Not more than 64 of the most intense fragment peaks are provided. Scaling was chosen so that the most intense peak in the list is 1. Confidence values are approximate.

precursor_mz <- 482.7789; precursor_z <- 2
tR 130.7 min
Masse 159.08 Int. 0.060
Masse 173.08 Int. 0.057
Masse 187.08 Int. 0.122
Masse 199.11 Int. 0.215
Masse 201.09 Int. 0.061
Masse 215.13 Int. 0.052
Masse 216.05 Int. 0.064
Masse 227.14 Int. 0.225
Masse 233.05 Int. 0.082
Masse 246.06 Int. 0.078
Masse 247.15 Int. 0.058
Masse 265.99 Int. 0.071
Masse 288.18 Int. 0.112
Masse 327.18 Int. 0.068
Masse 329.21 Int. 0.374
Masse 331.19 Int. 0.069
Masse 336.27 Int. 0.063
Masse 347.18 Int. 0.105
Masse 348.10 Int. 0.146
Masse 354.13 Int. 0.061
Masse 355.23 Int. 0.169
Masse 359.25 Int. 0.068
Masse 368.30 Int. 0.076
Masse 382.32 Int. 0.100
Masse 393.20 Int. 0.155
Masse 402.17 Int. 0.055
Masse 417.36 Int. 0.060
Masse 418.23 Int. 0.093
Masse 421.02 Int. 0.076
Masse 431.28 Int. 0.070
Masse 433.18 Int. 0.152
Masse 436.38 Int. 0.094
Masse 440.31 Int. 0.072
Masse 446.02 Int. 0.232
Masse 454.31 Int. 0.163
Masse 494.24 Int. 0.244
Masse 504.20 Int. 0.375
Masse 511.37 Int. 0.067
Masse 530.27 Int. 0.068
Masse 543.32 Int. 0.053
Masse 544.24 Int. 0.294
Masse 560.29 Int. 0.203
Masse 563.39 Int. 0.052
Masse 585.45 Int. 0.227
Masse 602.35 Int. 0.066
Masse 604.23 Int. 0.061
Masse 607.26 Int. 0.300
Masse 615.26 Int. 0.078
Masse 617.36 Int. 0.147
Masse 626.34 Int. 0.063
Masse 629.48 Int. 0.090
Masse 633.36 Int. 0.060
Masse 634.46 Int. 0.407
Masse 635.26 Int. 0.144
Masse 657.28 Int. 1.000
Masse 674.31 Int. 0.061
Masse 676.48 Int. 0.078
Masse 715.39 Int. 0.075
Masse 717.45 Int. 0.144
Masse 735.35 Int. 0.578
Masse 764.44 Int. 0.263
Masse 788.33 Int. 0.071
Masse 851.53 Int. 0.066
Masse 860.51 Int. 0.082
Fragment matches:
y4 504.20
y6 764.44
y5 617.36
b3 348.10
y2 288.18
b5-H2O 530.27
y7 851.53
b2 201.09
a2 173.08
Proposed peptides:
1. LSFISELR, 0.90
Formula: C44H73N11O13; Theoretical neutral mass: 963.5389 Da; Precursor error: +4.5 ppm; Intensity explained: 14%; Source protein: Ribulose-phosphate 3-epimerase (CGC20_10640, A0A3Q8IDT1); Position in protein: 185-192; Residues the ladder does not order: S5-E6, L7-R8

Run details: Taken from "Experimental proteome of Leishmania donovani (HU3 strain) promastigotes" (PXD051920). Species sampled: Leishmania donovani. The sample: strain: HU3; material: promastigote cells; time: mid-logarithmic growth phase; medium: RPMI with 10% fetal bovine serum and hemin. Digestion: trypsin. Spectra from LTQ Orbitrap Velos. MS2 resolution: low (0.5 m/z tolerance).